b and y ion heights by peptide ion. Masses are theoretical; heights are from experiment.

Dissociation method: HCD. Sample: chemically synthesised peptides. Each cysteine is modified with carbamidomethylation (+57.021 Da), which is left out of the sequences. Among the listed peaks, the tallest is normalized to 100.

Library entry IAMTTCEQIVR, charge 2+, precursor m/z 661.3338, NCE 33
175.119 31 y1
185.128 48 b2
274.187 10 y2
387.271 5 y3
417.217 4 b4
453.229 3 y7^2
515.330 16 y4
644.373 18 y5
804.403 43 y6
905.451 72 y7
1006.499 100 y8
1137.539 59 y9
1208.576 37 y10

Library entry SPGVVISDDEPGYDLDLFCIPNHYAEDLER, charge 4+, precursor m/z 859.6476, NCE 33
175.119 16 y1
185.092 3 b2
242.114 8 b3
304.162 2 y2
341.182 10 b4
417.246 15 y3
440.250 21 b5
516.741 5 y8^2
532.273 7 y4
553.334 17 b6
573.762 4 y9^2
622.289 31 y10^2
631.293 2 y15^3
640.366 4 b7
678.831 8 y11^2
732.352 14 y6
755.393 5 b8
758.846 12 y12^2
813.042 5 y20^3
832.380 23 y13^2
870.420 13 b9
888.922 14 y14^2
895.416 17 y7
946.436 21 y15^2
999.447 34 y25^3
999.463 34 b10
1002.978 9 y16^2
1032.469 8 y26^3
1032.474 8 y8
1060.491 11 y17^2
1142.023 4 y18^2
1146.517 6 y9
1153.537 14 b12
1170.534 5 y19^2
1219.060 4 y20^2
1243.570 100 y10
1356.654 7 y11
1431.627 5 b14
1516.685 12 y12
1663.753 4 y13

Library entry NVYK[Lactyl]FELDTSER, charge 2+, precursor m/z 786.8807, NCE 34
175.119 74 y1
214.119 42 b2
377.182 20 b3
492.241 31 y4
607.268 16 y5
635.304 31 b10^2
720.352 23 y6
849.395 37 y7
996.463 100 y8
1196.579 50 y9
1359.643 53 y10

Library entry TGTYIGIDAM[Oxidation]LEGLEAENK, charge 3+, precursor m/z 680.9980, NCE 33
147.113 73 y1
159.076 35 b2
260.124 38 b3
261.156 46 y2
461.235 57 y4
575.276 34 y10^2
590.278 34 y5
760.384 100 y7
889.426 42 y8
1002.510 21 y9